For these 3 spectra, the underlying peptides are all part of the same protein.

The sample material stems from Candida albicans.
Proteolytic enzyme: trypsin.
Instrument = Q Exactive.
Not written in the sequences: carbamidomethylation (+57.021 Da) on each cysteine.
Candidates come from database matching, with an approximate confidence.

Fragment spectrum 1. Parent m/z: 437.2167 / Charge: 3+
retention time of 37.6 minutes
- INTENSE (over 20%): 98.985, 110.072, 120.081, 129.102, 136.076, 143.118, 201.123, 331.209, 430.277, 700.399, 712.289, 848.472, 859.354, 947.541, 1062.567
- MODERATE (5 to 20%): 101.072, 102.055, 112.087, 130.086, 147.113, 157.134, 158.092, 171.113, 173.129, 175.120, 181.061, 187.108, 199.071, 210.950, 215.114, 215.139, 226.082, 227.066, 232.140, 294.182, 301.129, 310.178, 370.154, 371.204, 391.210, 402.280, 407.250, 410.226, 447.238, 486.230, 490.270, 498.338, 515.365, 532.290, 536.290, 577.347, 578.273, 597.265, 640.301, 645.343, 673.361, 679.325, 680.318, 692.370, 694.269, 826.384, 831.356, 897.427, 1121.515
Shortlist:
1. GIQNAFTMHYK (prob. 99%)
Annotation:
101.072 → immonium Q
110.072 → immonium H
120.081 → immonium F
129.102 → y1-H2O+
130.086 → y1-NH3+
136.076 → immonium Y
143.118 → a2+
147.113 → y1+
171.113 → b2+
310.178 → y2+
370.154 → internal TMH
447.238 → y3+
578.273 → y4+
679.325 → y5+
826.384 → y6+
897.427 → y7+
1121.515 → y9-H2O+

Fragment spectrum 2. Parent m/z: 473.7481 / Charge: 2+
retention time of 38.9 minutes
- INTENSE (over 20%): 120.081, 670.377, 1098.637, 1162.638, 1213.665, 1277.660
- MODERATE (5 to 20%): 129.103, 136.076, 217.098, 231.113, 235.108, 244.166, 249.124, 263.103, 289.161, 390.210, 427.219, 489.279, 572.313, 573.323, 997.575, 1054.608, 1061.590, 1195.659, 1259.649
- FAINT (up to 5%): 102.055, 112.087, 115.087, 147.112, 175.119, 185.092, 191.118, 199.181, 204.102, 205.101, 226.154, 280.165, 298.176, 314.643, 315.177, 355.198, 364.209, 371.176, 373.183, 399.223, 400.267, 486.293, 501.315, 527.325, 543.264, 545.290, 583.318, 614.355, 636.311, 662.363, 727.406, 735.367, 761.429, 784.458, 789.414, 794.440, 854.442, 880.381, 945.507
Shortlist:
1. EFPSLEPK (prob. 99%)
Annotation:
102.055 → a1+
120.081 → immonium F
129.103 → y1-H2O+
147.112 → y1+
226.154 → y2-H2O+
244.166 → y2+
249.124 → a2+
280.165 → internal PSL-H2O
298.176 → internal PSL
355.198 → y3-H2O+
427.219 → internal PSLE
486.293 → y4+
573.323 → y5+
670.377 → y6+

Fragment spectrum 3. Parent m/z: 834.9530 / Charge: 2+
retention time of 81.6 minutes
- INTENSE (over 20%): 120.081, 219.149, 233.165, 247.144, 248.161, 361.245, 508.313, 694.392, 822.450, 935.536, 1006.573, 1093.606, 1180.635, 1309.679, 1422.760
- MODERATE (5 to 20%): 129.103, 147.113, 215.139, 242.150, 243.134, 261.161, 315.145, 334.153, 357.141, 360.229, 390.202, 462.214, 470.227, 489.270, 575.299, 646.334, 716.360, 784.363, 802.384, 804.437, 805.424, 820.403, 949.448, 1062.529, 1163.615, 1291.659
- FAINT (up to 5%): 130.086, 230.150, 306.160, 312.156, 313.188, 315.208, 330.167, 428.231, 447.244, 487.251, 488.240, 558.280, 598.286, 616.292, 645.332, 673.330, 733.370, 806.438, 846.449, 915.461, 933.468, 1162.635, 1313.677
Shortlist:
1. VFIESSALQWFITK (prob. 99%)
Annotation:
120.081 → immonium F
129.103 → y1-H2O+
130.086 → y1-NH3+
147.113 → y1+
215.139 → internal IT
219.149 → a2+
230.150 → y2-H2O+
233.165 → internal FI-CO
242.150 → internal LQ
243.134 → internal IE
247.144 → b2+
248.161 → y2+
261.161 → internal FI
306.160 → internal WF-CO
312.156 → internal IES-H2O
313.188 → internal ALQ
315.145 → internal QW
330.167 → internal IES
334.153 → internal WF
360.229 → b3+
361.245 → y3+
390.202 → internal FIE
428.231 → internal LQW
462.214 → internal QWF
489.270 → b4+
508.313 → y4+
575.299 → internal LQWF
646.334 → y11-H2O++
694.392 → y5+
716.360 → b7-H2O+
804.437 → y6-H2O+
805.424 → y6-NH3+
822.450 → y6+
935.536 → y7+
1006.573 → y8+
1093.606 → y9+
1162.635 → y10-H2O+
1163.615 → y10-NH3+
1180.635 → y10+
1309.679 → y11+
1422.760 → y12+

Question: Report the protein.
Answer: Large ribosomal subunit protein uL4m (YML6, A0A1D8PQQ9).

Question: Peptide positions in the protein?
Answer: EFPSLEPK (51-58), GIQNAFTMHYK (156-166), VFIESSALQWFITK (262-275).

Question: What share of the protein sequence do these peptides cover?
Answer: Sequence coverage is 12% (33 of 278 residues).